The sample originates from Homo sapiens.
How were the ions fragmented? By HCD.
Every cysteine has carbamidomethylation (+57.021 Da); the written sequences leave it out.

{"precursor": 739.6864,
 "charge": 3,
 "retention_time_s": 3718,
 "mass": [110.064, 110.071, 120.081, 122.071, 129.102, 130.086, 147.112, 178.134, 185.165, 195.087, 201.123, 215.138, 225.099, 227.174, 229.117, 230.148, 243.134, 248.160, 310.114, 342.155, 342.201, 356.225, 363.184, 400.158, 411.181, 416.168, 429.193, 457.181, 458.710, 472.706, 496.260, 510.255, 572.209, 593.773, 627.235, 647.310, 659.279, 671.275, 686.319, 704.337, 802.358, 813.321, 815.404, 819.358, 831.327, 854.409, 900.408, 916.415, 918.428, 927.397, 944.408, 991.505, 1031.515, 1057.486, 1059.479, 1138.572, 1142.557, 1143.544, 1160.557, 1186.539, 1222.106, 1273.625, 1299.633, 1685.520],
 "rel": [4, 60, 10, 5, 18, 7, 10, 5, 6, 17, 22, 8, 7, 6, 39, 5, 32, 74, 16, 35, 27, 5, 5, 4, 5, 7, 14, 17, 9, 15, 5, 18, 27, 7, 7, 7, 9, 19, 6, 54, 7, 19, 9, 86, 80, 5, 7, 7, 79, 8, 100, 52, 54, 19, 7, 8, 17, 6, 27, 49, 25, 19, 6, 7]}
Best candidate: FGHSTEGDILELVDGHFDTK 99%
Modifications: none; Elemental formula: C98H145N25O34; Calculated mass: 2216.0386 Da; Precursor error: -0.5 ppm; Bonds covered: 15 of 19; From protein: Enolase-phosphatase E1 (ENOPH1, Q9UHY7); Measured neutral mass: 2216.037 Da; Residues whose order the peaks leave open: F1-H3, T5-E6, G7-D8
Peaks accounted for: 147.11 -> y(1), 248.16 -> y(2), 363.18 -> y(3), 510.26 -> y(4), 647.31 -> y(5), 704.34 -> y(6), 819.36 -> y(7), 918.43 -> y(8), 1031.52 -> y(9), 1160.56 -> y(10), 1273.63 -> y(11), 342.16 -> b(3), 429.19 -> b(4), 659.28 -> b(6), 831.33 -> b(8), 416.17 -> b(8)++, 944.41 -> b(9), 472.71 -> b(9)++, 1057.49 -> b(10), 1186.54 -> b(11), 593.77 -> b(11)++, 1299.63 -> b(12), 854.41 -> b(16)++, 129.10 -> y(1)-H2O, 130.09 -> y(1)-NH3, 230.15 -> y(2)-H2O, 686.32 -> y(6)-H2O, 900.41 -> y(8)-H2O, 1142.56 -> y(10)-H2O, 1143.54 -> y(10)-NH3, 411.18 -> b(4)-H2O, 813.32 -> b(8)-H2O, 916.42 -> a(9), 195.09 -> int. GH, 201.12 -> int. DI-CO, 215.14 -> int. LE-CO, 225.10 -> int. HS, 227.17 -> int. IL, 229.12 -> int. DI, 243.13 -> int. LE, 310.11 -> int. DGH, 342.20 -> int. DIL, 400.16 -> int. HFD, 457.18 -> int. DGHF, 110.07 -> imm(H), 120.08 -> imm(F)